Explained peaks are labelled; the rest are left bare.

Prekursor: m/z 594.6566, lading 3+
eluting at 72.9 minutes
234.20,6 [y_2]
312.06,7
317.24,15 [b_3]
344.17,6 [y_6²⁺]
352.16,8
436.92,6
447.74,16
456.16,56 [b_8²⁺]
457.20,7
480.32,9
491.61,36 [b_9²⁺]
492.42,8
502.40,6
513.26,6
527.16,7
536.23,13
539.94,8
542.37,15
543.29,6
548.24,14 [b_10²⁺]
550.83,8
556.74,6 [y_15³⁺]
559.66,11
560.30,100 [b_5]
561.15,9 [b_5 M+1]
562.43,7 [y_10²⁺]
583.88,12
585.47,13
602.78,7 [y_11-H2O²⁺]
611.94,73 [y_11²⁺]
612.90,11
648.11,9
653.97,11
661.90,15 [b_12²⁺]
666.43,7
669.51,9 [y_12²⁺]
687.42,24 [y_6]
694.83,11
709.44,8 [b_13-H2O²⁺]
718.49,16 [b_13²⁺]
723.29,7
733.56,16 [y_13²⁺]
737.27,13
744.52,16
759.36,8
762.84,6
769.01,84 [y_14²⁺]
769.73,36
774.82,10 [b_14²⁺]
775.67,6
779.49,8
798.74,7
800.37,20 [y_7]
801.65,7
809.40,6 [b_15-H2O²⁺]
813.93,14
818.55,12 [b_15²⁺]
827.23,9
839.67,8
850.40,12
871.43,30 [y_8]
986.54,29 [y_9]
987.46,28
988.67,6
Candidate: NMAKDVHDALVQIISK
Match probability: 0.90
Alternatives: nothing close
Modifications: none; Molecular formula: C77H132N22O24S; Calculated mass: 1780.9506 Da; Mass error: -1.4 ppm; Matched intensity: 60%; From protein: Methionine synthase reductase (MTRR, Q9UBK8); Precursor neutral mass: 1780.948 Da; Order taken from the database: V11-Q12

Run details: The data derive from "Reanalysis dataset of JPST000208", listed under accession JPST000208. The material is from Homo sapiens. The protease used was trypsin. MS instrument: LTQ Orbitrap Velos. Fragment masses are of low resolution, good to about 0.5 m/z.